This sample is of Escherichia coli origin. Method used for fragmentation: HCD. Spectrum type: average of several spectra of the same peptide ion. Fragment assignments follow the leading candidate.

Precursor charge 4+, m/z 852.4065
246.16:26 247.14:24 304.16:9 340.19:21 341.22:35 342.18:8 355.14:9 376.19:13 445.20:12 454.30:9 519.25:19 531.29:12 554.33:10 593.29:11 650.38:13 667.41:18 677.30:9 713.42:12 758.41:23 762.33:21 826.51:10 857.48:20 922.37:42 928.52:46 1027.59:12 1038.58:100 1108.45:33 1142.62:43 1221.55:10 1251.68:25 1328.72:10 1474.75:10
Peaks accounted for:
304.16 → y(2)+
340.19 → int PLE
519.25 → b(5)+
762.33 → y(6)+
922.37 → y(7)+
1108.45 → y(8)+
1221.55 → y(9)+
1474.75 → b(13)+
Best candidate: GGKFELREILSDEPGMSPLEIWC(cam)NESQER
Match probability: 0.90
Calculated monoisotopic mass: 3405.5969 Da
Cleavages seen: 7 of 28
Taxon: Escherichia coli